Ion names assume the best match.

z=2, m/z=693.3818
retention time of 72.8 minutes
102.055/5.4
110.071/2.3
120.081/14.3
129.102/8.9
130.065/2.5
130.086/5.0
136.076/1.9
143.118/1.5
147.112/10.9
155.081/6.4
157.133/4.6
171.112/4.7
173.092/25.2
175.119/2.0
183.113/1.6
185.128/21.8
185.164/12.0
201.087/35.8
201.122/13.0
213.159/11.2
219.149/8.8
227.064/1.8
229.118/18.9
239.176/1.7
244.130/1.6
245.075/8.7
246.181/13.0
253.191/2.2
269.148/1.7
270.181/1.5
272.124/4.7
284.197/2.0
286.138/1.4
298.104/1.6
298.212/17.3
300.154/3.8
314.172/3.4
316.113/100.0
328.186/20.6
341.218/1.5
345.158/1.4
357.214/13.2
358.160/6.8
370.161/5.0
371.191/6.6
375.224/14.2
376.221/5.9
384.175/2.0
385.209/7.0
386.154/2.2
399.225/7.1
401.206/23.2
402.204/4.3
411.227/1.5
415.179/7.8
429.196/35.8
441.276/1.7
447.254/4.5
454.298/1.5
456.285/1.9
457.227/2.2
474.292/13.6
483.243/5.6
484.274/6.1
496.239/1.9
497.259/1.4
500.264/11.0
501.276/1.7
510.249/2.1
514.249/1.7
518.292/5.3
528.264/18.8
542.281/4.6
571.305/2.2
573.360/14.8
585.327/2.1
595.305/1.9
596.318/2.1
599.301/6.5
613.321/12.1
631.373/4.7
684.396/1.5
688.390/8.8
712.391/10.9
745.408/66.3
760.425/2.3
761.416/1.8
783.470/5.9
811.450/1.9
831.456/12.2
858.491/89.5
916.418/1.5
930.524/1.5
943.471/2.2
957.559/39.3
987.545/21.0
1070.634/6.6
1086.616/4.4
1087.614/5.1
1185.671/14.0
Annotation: b3 (316.113), y8 (858.491), y7 (745.408), y9 (957.559), b2 (201.087), b4 (429.196), a2 (173.092), a4 (401.206), int DLV (328.186), int DL (229.118), b5 (528.264), y5 (573.360), y3 (375.224), y11 (1185.671), y4 (474.292), y3-H2O (357.214), int DL-CO (201.122), y2 (246.181), int LV-CO (185.164), int LV (213.159), y1 (147.112), y1-H2O (129.102), y6 (688.390), int ED (245.075), int VLGD (385.209), int EDL (358.160), int GDVV (371.191), y10 (1070.634), immonium E (102.055), y1-NH3 (130.086), int LG (171.112), int GDV (272.124), int DVV (314.172), int EDLV (457.227), y4-H2O (456.285), int ED-H2O (227.064), b3-H2O (298.104), int VLG (270.181), int LG-CO (143.118), int LGD (286.138)
Best match: AEDLVLGDVVEVK, probability 0.99
Modifications: none
Theoretical neutral mass: 1384.7450 Da
Mass error: +2.9 ppm
Share of listed intensity explained: 71%
Cleavages seen: 11 of 12
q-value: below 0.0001

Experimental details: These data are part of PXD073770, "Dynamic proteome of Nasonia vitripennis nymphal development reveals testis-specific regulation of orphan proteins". Sample organism: Nasonia vitripennis. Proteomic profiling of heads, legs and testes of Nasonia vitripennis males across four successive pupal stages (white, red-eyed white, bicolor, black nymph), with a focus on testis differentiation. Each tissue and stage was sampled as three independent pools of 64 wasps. The sample was digested using trypsin. Source instrument: Q Exactive HF.